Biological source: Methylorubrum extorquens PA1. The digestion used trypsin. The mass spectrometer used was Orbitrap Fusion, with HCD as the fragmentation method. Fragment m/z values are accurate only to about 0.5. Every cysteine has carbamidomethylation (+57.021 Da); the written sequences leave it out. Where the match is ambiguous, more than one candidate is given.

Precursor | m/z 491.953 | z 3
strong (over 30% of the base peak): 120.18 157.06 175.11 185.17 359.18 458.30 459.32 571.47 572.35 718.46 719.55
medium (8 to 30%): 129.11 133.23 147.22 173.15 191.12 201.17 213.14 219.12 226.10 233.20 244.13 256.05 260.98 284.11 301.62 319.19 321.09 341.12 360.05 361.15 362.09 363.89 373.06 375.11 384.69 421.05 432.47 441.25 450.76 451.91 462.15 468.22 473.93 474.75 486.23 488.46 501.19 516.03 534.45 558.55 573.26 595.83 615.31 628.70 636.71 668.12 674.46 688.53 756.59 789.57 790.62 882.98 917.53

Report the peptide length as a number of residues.
Its length is 14 residues.

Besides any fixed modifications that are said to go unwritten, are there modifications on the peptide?
Negative.

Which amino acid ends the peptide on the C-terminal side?
Arginine [R].

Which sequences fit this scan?
#1 ALAATEQAFLVALR (confidence 99%)

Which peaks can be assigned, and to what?
* 458.30 = y4
* 157.06 = a2 or y1-H2O
* 120.18 = imm(F)
* 571.47 = y5
* 359.18 = y3
* 718.46 = y6
* 185.17 = b2
* 175.11 = y1
* 789.57 = y7
* 256.05 = b3
* 360.05 = y3 isotope
* 917.53 = y8
* 558.55 = b11 2+
* 790.62 = y7 isotope
* 486.23 = prec-H2O 3+
* 441.25 = y4-NH3

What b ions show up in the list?
b2, b3 and b11.

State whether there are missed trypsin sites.
Missed sites: 0.

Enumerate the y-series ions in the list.
y1, y3, y4, y5, y6, y7 and y8.